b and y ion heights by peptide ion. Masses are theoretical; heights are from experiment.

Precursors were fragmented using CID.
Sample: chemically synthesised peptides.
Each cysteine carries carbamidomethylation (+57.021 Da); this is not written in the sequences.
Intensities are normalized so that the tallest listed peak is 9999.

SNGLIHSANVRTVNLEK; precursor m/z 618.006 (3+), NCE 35
  195.123	14 = y3++
  202.082	389 = b2
  252.145	70 = y4++
  259.104	1507 = b3
  276.155	157 = y2
  301.679	16 = y5++
  352.203	79 = y6++
  355.185	695 = b7++
  372.188	915 = b4
  389.239	103 = y3
  430.253	49 = y7++
  479.788	63 = y8++
  485.272	877 = b5
  497.259	89 = b10++
  503.282	366 = y4
  536.809	695 = y9++
  572.328	1012 = y10++
  575.310	384 = b11++
  602.351	604 = y5
  615.844	39 = y11++
  622.331	68 = b6
  625.834	190 = b12++
  675.368	876 = b13++
  684.373	9999 = y12++
  703.398	204 = y6
  709.363	213 = b7
  732.389	699 = b14++
  740.915	9682 = y13++
  780.400	1380 = b8
  788.931	1130 = b15++
  797.457	912 = y14++
  825.968	2810 = y15++
  853.453	3376 = b16++
  894.443	12 = b9
  958.568	59 = y8
  993.511	27 = b10
  1072.611	88 = y9
  1143.648	83 = y10
  1149.612	40 = b11
  1230.680	33 = y11

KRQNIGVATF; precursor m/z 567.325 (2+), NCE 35
  166.086	637 = y1
  267.134	3740 = y2
  285.203	845 = b2
  338.171	839 = y3
  349.209	424 = b6++
  398.743	5180 = b7++
  413.262	668 = b3
  434.262	7133 = b8++
  437.239	240 = y4
  484.785	9999 = b9++
  494.261	5756 = y5
  503.277	473 = y9++
  527.305	1898 = b4
  607.345	396 = y6
  640.389	4646 = b5
  697.410	1787 = b6
  721.388	160 = y7
  796.479	8041 = b7
  849.446	355 = y8
  867.516	5532 = b8
  968.564	571 = b9
  1005.548	928 = y9

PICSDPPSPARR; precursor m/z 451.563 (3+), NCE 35
  166.114	8 = y2++
  175.119	20 = y1
  211.144	43 = b2
  250.159	6 = y4++
  293.675	30 = y5++
  331.220	1 = y2
  342.201	16 = y6++
  371.175	74 = b3
  390.727	9999 = y7++
  402.257	13 = y3
  458.207	13 = b4
  491.757	37 = y9++
  499.310	16 = y4
  571.772	441 = y10++
  573.234	3376 = b5
  586.342	4 = y5
  628.314	45 = y11++
  670.286	1 = b6
  683.395	3 = y6
  780.448	2 = y7
  854.371	2 = b8

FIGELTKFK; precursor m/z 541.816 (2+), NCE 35
  261.160	1294 = b2
  262.166	152 = y4++
  294.181	378 = y2
  318.181	187 = b3
  318.708	85 = y5++
  383.229	25 = y6++
  395.229	7 = b7++
  411.740	1556 = y7++
  422.276	285 = y3
  447.224	345 = b4
  468.282	1044 = y8++
  468.763	1044 = b8++
  523.324	886 = y4
  560.308	116 = b5
  636.408	1197 = y5
  661.356	127 = b6
  765.451	394 = y6
  789.451	196 = b7
  822.472	9999 = y7
  935.556	216 = y8
  936.519	577 = b8

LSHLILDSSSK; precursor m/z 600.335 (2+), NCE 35
  201.123	36 = b2
  234.145	143 = y2
  262.122	14 = y5++
  321.177	168 = y3
  338.182	1418 = b3
  339.221	230 = b6++
  375.206	15 = y7++
  408.209	1982 = y4
  431.748	17 = y8++
  440.250	6 = b8++
  451.266	1665 = b4
  483.766	2 = b9++
  500.277	9999 = y9++
  523.236	1006 = y5
  527.282	27 = b10++
  543.793	1784 = y10++
  564.350	1710 = b5
  636.320	2522 = y6
  677.434	731 = b6
  749.404	4577 = y7
  792.461	1393 = b7
  862.488	2910 = y8
  879.493	149 = b8
  966.525	58 = b9
  999.547	329 = y9
  1053.557	83 = b10
  1086.579	66 = y10

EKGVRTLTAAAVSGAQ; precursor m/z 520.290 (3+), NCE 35
  147.076	207 = y1
  218.114	220 = y2
  258.145	52 = b2
  275.135	376 = y3
  315.166	37 = b3
  362.167	1256 = y4
  392.737	14 = b7++
  414.235	21 = b4
  443.261	78 = b8++
  461.235	224 = y5
  478.780	61 = b9++
  514.298	43 = b10++
  532.273	100 = y6
  549.817	509 = b11++
  573.317	3 = y12++
  599.351	2595 = b12++
  603.310	41 = y7
  622.852	10 = y13++
  642.867	1759 = b13++
  651.362	47 = y14++
  671.378	1715 = b14++
  671.383	1715 = b6
  674.347	29 = y8
  706.896	9999 = b15++
  715.410	79 = y15++
  775.394	19 = y9
  784.468	26 = b7
  885.515	10 = b8
  956.552	13 = b9
  1027.589	28 = b10
  1098.627	22 = b11
  1197.695	3 = b12
  1244.696	1 = y13

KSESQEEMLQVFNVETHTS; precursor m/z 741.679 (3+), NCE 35
  216.134	27 = b2
  216.608	91 = b4++
  223.106	25 = y4++
  337.161	106 = y6++
  344.156	448 = y3
  345.159	240 = b6++
  345.177	240 = b3
  394.183	303 = y7++
  409.680	420 = b7++
  432.209	304 = b4
  445.204	1306 = y4
  467.717	471 = y8++
  475.200	572 = b8++
  517.251	1125 = y9++
  531.742	1931 = b9++
  560.267	738 = b5
  574.247	2959 = y5
  581.280	1522 = y10++
  595.772	3171 = b10++
  645.306	9999 = b11++
  673.315	2895 = y6
  689.310	6816 = b6
  703.343	757 = y12++
  718.840	2457 = b12++
  775.861	1333 = b13++
  787.358	3359 = y7
  818.353	877 = b7
  825.396	6454 = b14++
  832.385	308 = y14++
  889.917	3601 = b15++
  896.415	995 = y15++
  934.427	5595 = y8
  939.931	925 = y16++
  940.441	925 = b16++
  949.393	1791 = b8
  1004.452	754 = y17++
  1008.970	7201 = b17++
  1033.495	1753 = y9
  1047.968	319 = y18++
  1059.494	1929 = b18++
  1062.477	1433 = b9
  1161.553	1582 = y10
  1190.536	1058 = b10
  1274.638	89 = y11
  1289.604	685 = b11

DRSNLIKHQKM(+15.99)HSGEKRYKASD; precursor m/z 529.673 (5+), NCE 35
  180.087	28 = b3++
  221.077	795 = y2
  237.109	31 = b4++
  272.135	193 = b2
  276.496	51 = b7+++
  289.828	32 = y7+++
  292.114	199 = y3
  292.140	199 = y5++
  332.842	60 = y8+++
  350.193	210 = b6++
  351.849	64 = y9+++
  359.167	498 = b3
  364.868	76 = b9+++
  380.860	143 = y10+++
  420.209	98 = y4
  426.546	1128 = y11+++
  473.210	1535 = b4
  475.558	1924 = y12+++
  482.770	940 = b8++
  498.759	246 = y8++
  546.799	941 = b9++
  550.283	471 = b14+++
  570.786	3835 = y10++
  583.272	799 = y5
  586.294	9999 = b5
  610.847	2995 = b10++
  635.995	455 = b16+++
  639.315	2673 = y11++
  649.327	5522 = y16+++
  684.364	267 = b11++
  687.022	2262 = y17+++
  688.029	713 = b17+++
  699.378	4772 = b6
  712.833	1306 = y12++
  724.716	176 = y18+++
  739.373	295 = y6
  742.383	124 = b18+++
  752.894	143 = b12++
  762.731	172 = y19+++
  776.880	345 = y13++
  785.082	107 = b19+++
  791.741	190 = y20+++
  796.410	197 = b13++
  808.761	733 = b20+++
  827.473	3569 = b7
  837.771	18 = b21+++
  840.910	409 = y14++
  867.468	188 = y7
  889.442	66 = b15++
  909.439	581 = y15++
  953.489	39 = b16++
  964.532	115 = b8
  973.487	13 = y16++
  996.511	33 = y8
  1031.540	6 = b17++
  1053.532	124 = y9
  1092.591	32 = b9
  1140.564	79 = y10
  1143.592	10 = y19++
  1220.686	7 = b10
  1277.623	11 = y11
  1552.754	3 = y13